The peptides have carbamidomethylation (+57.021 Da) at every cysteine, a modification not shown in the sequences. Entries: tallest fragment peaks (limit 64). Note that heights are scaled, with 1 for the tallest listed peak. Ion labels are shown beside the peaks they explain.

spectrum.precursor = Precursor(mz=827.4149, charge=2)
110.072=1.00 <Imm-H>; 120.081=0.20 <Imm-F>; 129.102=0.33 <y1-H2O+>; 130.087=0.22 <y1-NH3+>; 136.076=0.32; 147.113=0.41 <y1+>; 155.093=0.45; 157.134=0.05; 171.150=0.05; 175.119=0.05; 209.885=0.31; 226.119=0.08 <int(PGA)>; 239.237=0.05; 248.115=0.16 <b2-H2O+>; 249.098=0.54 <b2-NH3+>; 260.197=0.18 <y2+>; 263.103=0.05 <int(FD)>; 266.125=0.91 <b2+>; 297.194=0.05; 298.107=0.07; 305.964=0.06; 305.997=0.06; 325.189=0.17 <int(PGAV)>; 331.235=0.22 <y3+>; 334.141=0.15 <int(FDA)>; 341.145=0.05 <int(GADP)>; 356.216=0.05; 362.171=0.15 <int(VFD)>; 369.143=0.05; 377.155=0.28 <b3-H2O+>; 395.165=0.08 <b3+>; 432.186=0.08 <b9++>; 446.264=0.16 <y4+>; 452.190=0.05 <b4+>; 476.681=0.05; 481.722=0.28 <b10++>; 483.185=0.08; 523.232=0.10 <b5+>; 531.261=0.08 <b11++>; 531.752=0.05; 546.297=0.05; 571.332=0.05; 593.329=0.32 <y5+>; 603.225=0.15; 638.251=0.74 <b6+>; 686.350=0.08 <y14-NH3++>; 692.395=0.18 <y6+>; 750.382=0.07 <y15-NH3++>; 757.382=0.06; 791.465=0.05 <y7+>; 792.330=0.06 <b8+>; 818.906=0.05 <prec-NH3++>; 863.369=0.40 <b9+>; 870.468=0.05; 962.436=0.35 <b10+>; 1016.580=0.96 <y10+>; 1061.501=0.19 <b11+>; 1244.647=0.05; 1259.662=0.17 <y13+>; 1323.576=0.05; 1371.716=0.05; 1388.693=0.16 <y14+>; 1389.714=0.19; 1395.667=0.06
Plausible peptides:
1) HQEGADPGAVVFDAIK: near certain
Error: -0.4 ppm; Protein match: Signal recognition particle receptor FtsY (ftsY, Q18BB1); Position in protein: 285-300; Species: Clostridioides difficile

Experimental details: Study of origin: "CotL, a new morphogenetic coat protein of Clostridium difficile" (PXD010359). Sample from Clostridioides difficile 630. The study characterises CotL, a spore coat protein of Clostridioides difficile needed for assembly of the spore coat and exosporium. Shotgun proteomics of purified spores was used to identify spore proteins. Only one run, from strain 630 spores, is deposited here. Sample details: strain: 630; material: spores; extract: total spore proteins, urea 8 M. The protease used was trypsin. Fragmentation by HCD; spectra measured on Q Exactive HF.